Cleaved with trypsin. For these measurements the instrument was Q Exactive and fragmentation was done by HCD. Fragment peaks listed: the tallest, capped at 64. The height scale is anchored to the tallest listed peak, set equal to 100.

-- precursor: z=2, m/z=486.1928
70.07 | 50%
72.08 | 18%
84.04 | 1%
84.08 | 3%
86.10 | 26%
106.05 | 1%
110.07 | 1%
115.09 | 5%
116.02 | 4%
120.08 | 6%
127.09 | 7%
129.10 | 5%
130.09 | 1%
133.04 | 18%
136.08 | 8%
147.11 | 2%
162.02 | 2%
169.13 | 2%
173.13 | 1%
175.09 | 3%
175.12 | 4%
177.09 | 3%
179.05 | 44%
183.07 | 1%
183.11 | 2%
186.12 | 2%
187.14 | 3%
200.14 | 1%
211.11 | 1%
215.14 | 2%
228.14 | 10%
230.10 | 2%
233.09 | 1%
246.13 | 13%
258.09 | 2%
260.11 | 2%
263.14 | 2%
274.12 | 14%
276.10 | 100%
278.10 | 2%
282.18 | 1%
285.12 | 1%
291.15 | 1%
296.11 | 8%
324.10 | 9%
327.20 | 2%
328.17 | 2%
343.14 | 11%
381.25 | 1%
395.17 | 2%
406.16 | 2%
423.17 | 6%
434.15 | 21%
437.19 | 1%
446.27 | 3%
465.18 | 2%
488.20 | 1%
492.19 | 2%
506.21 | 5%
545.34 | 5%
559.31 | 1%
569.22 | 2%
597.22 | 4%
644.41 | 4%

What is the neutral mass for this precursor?
Evaluating 2 × (m/z − 1.00728) gives 970.371 Da.

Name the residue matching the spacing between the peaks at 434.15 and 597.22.
Measured gap 163.07 versus residue mass 163.06: a match to tyrosine (Y).

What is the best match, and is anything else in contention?
C(+57.02)IC(+57.02)YVPC(+57.02)
Match confidence: 95%
Other possibilities: none found

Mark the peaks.
179.05 → y1
276.10 → y2
274.12 → b2
434.15 → b3
597.22 → b4
258.09 → y2-H2O
133.04 → a1
246.13 → a2
406.16 → a3
569.22 → a4
263.14 → int. YV
296.11 → int. C(+57.02)Y-CO
324.10 → int. C(+57.02)Y
423.17 → int. C(+57.02)YV
437.19 → int. IC(+57.02)Y
70.07 → imm(P)
72.08 → imm(V)
86.10 → imm(L/I)
136.08 → imm(Y)

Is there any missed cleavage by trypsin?
No site was missed.

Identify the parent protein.
Putative defensin-like protein 15 (PDF1.2B, O80994, Arabidopsis thaliana), residues 74 to 80; the same sequence is also encoded elsewhere (other genes: 4).

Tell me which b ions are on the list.
b2, b3 and b4.

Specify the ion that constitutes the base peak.
The identity of the m/z 276.10 peak is y2: the last 2 residues (PC), charge 1+.